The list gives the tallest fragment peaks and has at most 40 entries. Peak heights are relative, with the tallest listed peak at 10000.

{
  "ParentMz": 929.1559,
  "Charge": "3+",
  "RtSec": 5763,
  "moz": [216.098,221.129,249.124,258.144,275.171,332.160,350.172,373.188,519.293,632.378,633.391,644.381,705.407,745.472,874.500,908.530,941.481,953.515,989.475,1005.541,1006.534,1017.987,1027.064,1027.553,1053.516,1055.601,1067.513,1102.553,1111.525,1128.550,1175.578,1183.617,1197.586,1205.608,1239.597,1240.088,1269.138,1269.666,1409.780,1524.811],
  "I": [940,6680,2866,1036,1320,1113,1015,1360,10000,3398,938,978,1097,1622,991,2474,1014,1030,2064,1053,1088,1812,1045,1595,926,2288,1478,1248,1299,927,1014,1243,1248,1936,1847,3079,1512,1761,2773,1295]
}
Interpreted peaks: 275.171 y2 +QK; 519.293 y4 +PF; 632.378 y5 +L; 745.472 y6 +I; 908.530 y7 +Y; 1055.601 y8 +F; 1409.780 y12; 705.407 y12++; 1524.811 y13 +D; 1005.541 y17++; 249.124 b2 +TF; 350.172 b3 +T; 258.144 y2-NH3; 874.500 y15-H2O++; 332.160 b3-H2O; 221.129 a2; 373.188 internal PFQ
Sequence: TFTANQIDEIKDPSGLFYILPFQK (confidence 90%)
PTMs: none
Monoisotopic mass: 2784.4374 Da
Mass error: +3.0 ppm
Intensity explained: 57%
Backbone bonds with an ion: 11 of 23
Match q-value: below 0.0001

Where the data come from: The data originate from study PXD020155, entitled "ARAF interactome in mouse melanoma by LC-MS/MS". The sample originates from Mus musculus. NP40 lysis; anti-ARAF immunoprecipitation with protein-A magnetic beads; on-bead trypsin/LysC digestion; C18 StageTip desalting; nanoLC on a 50 cm C18 column; Q Exactive HF-X, data-dependent top-20 HCD, label-free. Proteins were proteolysed with trypsin. For these measurements the instrument was Q Exactive HF-X and fragmentation was done by HCD.